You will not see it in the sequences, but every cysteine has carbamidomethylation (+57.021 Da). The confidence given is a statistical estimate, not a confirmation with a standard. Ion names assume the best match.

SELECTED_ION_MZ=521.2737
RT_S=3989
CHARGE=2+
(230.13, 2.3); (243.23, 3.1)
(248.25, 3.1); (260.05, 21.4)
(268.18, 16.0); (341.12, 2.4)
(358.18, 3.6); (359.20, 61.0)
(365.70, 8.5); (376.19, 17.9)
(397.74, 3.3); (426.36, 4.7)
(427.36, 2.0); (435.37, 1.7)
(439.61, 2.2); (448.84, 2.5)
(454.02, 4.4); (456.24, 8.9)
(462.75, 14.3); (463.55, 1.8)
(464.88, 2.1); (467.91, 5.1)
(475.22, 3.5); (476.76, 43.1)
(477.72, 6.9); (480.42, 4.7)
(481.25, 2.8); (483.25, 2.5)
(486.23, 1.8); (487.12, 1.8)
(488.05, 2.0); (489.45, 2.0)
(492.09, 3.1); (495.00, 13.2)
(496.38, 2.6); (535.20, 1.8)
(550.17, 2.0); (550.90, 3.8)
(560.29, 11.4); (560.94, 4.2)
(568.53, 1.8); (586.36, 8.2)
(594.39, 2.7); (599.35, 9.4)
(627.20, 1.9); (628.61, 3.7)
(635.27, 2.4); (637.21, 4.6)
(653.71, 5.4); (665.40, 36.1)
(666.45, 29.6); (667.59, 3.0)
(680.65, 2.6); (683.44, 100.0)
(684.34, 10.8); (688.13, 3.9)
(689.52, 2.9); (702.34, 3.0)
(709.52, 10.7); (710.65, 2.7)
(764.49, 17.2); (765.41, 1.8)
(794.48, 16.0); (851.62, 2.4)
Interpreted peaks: y(3) +GTA (248.25), y(4) +Q (376.19), y(6) +PL (586.36), y(7) +P (683.44), b(2) +VC (260.05), b(3) +V (359.20), b(4) +P (456.24), b(7) +PLQ (794.48), b(8) +G (851.62), y(3)-H2O (230.13), y(4)-H2O (358.18), y(7)-H2O (665.40), y(8)-H2O (764.49), b(3)-H2O (341.12), y(7) isotope (684.34)
Likeliest peptide: VCVPPLQGTA (99%)
Modified residues: only the fixed ones
Chemical formula: C45H76N12O14S
Matched intensity: 53%
Cleavages seen: 6 of 9
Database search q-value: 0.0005
Protein: WAP four-disulfide core domain 2 (WFDC2, A0A8V0YTD7)
Position in protein: 273-282
Species: Gallus gallus
Precursor neutral mass: 1040.533 Da
Stretches of unproven order: V1-C2, P5-L6, T9-A10

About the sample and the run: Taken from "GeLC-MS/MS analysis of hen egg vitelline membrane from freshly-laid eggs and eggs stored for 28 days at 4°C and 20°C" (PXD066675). The sample comes from Gallus gallus. The study asks how the proteome of the hen egg vitelline membrane changes during 28 days of egg storage at 4 °C and at 20 °C. Membranes from freshly laid eggs and from stored eggs were pooled (six pools of four eggs per condition) and analysed by label-free GeLC-MS/MS in technical triplicate. Sample details: strain: Lohmann Tradition laying hens; material: egg vitelline membrane; time: 28 days storage; treatment: storage at 4 °C. Peptides were produced with trypsin as the protease. Instrument: LTQ Orbitrap Velos. Fragment masses are of low resolution, good to about 0.5 m/z.